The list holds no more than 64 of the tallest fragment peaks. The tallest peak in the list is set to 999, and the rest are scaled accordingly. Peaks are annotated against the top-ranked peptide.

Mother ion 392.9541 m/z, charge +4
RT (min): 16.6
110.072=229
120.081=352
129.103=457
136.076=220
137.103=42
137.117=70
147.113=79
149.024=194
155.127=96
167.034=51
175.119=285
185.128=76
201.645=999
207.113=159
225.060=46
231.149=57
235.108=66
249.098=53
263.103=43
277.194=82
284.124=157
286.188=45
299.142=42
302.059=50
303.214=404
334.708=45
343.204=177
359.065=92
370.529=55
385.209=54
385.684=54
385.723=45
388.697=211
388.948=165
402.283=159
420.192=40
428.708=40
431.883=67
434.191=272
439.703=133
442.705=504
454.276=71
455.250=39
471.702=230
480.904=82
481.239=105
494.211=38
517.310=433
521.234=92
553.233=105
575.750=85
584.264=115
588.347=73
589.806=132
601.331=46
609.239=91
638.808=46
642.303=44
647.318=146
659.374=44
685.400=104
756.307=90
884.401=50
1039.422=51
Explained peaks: [(110.072, "Imm-H"), (120.081, "Imm-F"), (175.119, "y(1)"), (201.645, "y(3)++"), (235.108, "int(FD-CO)"), (263.103, "int(FD)"), (284.124, "int(PAD)"), (286.188, "y(2)-NH3"), (303.214, "y(2)"), (343.204, "y(6)++"), (385.684, "b(7)++"), (388.697, "precursor-NH3++++"), (388.948, "precursor-NH3++++ 13C"), (402.283, "y(3)"), (431.883, "y(12)+++"), (434.191, "b(8)-NH3++"), (442.705, "b(8)++"), (455.250, "y(8)-H2O++"), (480.904, "y(13)+++"), (481.239, "y(13)+++ 13C"), (517.310, "y(4)"), (575.750, "b(11)-NH3++"), (584.264, "b(11)++"), (588.347, "y(5)"), (589.806, "y(11)++"), (638.808, "y(12)-NH3++"), (642.303, "b(6)"), (647.318, "y(12)++"), (685.400, "y(6)"), (884.401, "b(8)")]
Proposed sequence: KFDGGHQNPADVKR
Confidence: 99%
Chemical formula: C67H105N23O21; Calculated monoisotopic mass: 1567.7855 Da; Mass error: +1.1 ppm; Explained intensity: 64%; Cleavages seen: 11 of 13; Order not shown by the fragments: G4-H6

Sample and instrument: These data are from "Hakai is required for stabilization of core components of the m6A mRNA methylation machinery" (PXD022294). Sample origin: Drosophila melanogaster. enzyme=trypsin. Instrument used: Q Exactive Plus. Fragmentation used: HCD.